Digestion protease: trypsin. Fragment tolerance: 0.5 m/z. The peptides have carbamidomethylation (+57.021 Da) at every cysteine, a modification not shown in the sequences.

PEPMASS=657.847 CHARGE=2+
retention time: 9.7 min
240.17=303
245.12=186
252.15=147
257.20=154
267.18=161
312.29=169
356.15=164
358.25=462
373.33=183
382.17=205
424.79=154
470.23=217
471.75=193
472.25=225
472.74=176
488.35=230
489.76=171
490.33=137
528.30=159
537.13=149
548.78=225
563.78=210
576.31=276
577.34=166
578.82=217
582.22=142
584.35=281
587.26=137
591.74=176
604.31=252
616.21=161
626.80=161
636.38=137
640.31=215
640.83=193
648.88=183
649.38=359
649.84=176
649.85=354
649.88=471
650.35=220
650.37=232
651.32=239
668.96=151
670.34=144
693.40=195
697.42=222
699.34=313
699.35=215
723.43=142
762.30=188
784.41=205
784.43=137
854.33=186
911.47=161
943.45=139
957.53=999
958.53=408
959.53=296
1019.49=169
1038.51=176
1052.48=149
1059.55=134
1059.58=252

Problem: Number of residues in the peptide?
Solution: Residues: 11.

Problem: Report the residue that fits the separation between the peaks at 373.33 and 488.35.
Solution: The gap is 115.02, which matches aspartate (D), residue mass 115.03.

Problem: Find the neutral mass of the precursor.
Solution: From (m/z − 1.00728) × 2 we get 1313.679 Da.

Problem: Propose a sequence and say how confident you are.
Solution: KQTPENEDLLK
Confidence in the match: high, 99%

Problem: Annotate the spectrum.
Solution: [(373.33, "y3"), (488.35, "y4"), (957.53, "y8"), (257.20, "b2"), (358.25, "b3"), (584.35, "b5"), (240.17, "b2-NH3"), (1038.51, "b9-NH3"), (648.88, "prec-H2O^2"), (958.53, "y8 isotope")]

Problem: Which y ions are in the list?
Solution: y3, y4 and y8.

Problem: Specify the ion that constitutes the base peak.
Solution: The annotation at m/z 957.53 is y8, which stands for the last 8 residues (PENEDLLK), charge 1+.

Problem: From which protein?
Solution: Protein MLP1 (MLP1, Q02455), residues 335 to 345.